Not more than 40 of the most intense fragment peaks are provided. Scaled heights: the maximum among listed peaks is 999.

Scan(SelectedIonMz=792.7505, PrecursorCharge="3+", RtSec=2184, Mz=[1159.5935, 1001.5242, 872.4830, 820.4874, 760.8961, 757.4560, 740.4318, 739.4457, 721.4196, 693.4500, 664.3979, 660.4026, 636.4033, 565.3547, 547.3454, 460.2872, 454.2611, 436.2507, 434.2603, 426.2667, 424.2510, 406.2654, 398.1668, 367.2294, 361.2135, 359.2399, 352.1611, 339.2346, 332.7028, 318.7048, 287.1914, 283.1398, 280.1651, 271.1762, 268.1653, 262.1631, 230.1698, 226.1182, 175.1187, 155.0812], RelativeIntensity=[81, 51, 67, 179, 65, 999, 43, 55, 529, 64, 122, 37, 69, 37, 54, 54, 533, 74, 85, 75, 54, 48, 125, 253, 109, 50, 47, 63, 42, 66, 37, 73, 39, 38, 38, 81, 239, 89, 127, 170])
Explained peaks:
* 175.1187 = y1
* 359.2399 = y3
* 460.2872 = y4
* 287.1914 = y5++
* 660.4026 = y6
* 757.4560 = y7
* 872.4830 = y8
* 1001.5242 = y9
* 1159.5935 = y11
* 367.2294 = b1
* 454.2611 = b2
* 664.3979 = b4
* 332.7028 = b4++
* 721.4196 = b5
* 361.2135 = b5++
* 820.4874 = b6
* 271.1762 = y2-NH3
* 739.4457 = y7-H2O
* 740.4318 = y7-NH3
* 436.2507 = b2-H2O
* 339.2346 = a1
* 426.2667 = a2
* 636.4033 = a4
* 155.0812 = int. PG
* 226.1182 = int. PGA
* 268.1653 = int. PLG
* 283.1398 = int. PGAG
* 398.1668 = int. PGAGD
* 230.1698 = whole tag
Hits: {"(+229.16)-HSPLGVPGAGDGTEDPSLTALR": 0.99}
Mods: a TMT 6/10/11-plex tag on the N-terminus
Molecular formula: C99[13C]4H167N28[15N]O35
Theoretical neutral mass: 2375.2284 Da
Precursor error: +0.5 ppm
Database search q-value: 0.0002
Taxon: Rattus norvegicus
Measured neutral mass: 2375.230 Da

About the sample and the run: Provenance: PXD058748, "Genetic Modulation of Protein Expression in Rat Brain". This one is from Rattus norvegicus. Recorded for this sample: material: whole brain. The protease used was trypsin. For these measurements the instrument was Orbitrap Fusion and fragmentation was done by HCD.